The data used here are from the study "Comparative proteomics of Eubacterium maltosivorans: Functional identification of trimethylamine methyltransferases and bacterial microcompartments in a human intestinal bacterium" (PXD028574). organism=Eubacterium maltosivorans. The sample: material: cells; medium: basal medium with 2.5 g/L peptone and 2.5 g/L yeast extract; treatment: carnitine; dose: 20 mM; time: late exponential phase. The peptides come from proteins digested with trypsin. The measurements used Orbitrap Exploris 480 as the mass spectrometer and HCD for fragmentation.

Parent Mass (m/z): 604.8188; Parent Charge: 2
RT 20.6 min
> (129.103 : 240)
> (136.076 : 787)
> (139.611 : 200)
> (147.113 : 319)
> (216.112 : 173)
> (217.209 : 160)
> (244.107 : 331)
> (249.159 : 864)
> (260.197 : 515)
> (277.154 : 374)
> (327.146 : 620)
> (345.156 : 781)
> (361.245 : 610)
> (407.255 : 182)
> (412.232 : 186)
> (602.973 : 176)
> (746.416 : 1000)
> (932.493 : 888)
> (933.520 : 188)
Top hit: LYGEPQQVFK [0.90]
Molecular formula: C57H85N13O16; Calculated mass: 1207.6237 Da; Precursor mass error: -0.6 ppm; Intensity explained: 52%; Cleavages seen: 3 of 9; Source protein: ATP phosphoribosyltransferase regulatory subunit (hisZ, A0A4V1GM46); Protein positions: 217-226; Measured neutral mass: 1207.623 Da; Stretches of unproven order: L1-Y2, G3-E4, P5-F9
Assignments: 746.416 is y6 | 932.493 is y8 | 249.159 is a2 | 136.076 is Imm-Y | 277.154 is b2 | 147.113 is y1 | 129.103 is y1-18